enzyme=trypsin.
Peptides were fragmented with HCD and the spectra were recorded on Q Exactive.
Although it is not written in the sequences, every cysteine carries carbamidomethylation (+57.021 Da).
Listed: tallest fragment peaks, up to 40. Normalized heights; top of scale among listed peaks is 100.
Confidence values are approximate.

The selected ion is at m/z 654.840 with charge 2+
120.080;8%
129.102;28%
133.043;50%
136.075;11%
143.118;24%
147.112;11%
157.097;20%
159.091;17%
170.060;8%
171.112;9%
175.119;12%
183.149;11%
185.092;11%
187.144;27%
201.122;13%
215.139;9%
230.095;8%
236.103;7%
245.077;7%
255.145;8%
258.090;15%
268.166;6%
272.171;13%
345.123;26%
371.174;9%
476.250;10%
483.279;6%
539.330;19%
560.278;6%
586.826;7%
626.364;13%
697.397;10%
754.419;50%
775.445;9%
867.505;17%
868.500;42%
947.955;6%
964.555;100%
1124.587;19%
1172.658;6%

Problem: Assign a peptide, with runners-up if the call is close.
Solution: {"SPCPLGASPGLPR": 0.99}

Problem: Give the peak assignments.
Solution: 175.119 y1, 272.171 y2, 539.330 y5, 626.364 y6, 697.397 y7, 754.419 y8, 867.505 y9, 964.555 y10, 1124.587 y11, 185.092 b2, 345.123 b3, 255.145 y2-NH3, 157.097 a2, 143.118 internal LG-CO, 171.112 internal LG, 230.095 internal PC-CO, 258.090 internal PC, 268.166 internal PLG, 371.174 internal CPL, 133.043 immonium C(cam)

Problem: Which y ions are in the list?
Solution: y1, y2, y5, y6, y7, y8, y9, y10 and y11.

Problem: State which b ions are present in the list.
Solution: b2 and b3.

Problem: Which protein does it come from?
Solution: Immunoglobulin superfamily DCC subclass member 4 (IGDCC4, Q8TDY8), residues 1231 to 1243.

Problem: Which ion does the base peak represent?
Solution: m/z: 964.555 | Ion: y10 | Description: the last 10 residues (PLGASPGLPR), charge 1+